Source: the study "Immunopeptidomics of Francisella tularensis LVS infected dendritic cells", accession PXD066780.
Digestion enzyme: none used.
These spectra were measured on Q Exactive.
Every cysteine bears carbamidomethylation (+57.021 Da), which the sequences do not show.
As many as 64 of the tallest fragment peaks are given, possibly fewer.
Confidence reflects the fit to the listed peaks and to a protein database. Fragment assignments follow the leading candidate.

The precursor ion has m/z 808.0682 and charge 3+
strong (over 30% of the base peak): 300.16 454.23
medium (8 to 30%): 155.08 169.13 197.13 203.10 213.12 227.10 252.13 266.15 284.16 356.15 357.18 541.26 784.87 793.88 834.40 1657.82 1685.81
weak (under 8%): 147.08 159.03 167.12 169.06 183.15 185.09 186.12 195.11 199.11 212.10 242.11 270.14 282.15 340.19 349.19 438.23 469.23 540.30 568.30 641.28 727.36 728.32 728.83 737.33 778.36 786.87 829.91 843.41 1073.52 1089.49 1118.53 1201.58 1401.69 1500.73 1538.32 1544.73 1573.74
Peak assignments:
y2 +PS 203.10
y3 +P 300.16
y4 +G 357.18
y5 +P 454.23
y6 +S 541.26
b3 +LPE 340.19
b4 +E 469.23
b5 +V 568.30
b9 1073.52
b10 +Q 1201.58
b15 2+ 793.88
b16 +V 1685.81
b16 2+ 843.41
y2-H2O 185.09
y3-H2O 282.15
b15-H2O 2+ 784.87
b16-H2O 2+ 834.40
a2 183.15
a5 540.30
a16 1657.82
PG internal 155.08
PP-CO internal 167.12
VP-CO internal 169.13
PP internal 195.11
VP internal 197.13
PE-CO internal 199.11
PE internal 227.10
PSG internal 242.11
PGP internal 252.13
SVP-H2O internal 266.15
SVP internal 284.16
PGPP internal 349.19
PEE internal 356.15
PVSPG internal 438.23
PEEVGE internal 641.28
Suggested sequence: LPEEVGEYRQPSGGSVPVSPGPPS
How sure: near certain, 99%
Runners-up: none in contention
Modifications: none
Elemental formula: C106H164N28O37
Theoretical neutral mass: 2421.1812 Da
Observed mass: 2421.183 Da
Order not fixed by the main ion series: L1-E3, G6-R9, P11-S15, P17-V18, P23-S24